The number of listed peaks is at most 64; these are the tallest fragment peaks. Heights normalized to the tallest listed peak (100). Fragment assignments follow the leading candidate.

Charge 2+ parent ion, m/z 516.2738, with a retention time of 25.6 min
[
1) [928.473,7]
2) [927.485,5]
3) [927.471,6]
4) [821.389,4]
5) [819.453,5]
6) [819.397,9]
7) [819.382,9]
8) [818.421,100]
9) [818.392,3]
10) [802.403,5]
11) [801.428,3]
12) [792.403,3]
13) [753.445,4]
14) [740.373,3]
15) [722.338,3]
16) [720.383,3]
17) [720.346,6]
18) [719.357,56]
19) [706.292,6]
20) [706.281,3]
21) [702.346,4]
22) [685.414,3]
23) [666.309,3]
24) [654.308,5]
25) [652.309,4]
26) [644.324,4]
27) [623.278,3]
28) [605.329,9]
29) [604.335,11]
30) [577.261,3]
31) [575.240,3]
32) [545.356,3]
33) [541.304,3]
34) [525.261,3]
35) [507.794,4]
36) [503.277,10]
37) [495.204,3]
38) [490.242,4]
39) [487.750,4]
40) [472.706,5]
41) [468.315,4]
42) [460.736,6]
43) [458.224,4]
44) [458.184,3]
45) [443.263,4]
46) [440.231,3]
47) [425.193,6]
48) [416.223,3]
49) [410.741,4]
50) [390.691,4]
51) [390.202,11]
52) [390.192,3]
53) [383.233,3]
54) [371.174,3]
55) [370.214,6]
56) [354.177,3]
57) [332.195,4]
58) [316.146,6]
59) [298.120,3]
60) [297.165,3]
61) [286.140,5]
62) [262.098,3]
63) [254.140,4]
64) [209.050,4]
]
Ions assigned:
- 390.202: y_3
- 458.224: int. TINE
- 503.277: y_4
- 604.335: y_5
- 719.357: y_6
- 818.421: y_7
Interpretation: NVVDTINEK
Confidence in the match: confident, 99%
Lower-ranked matches: none close
Modifications: none | Precursor error: +3.4 ppm | Explained intensity: 44% | Bond coverage: 5 of 8 | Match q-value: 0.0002 | Measured neutral mass: 1030.533 Da | Residues whose order the peaks leave open: N1-V2, N7-K9

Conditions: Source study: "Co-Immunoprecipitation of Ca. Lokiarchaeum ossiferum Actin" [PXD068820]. Organism(s): Candidatus Lokiarchaeum ossiferum. Digested with trypsin. Which instrument? timsTOF HT.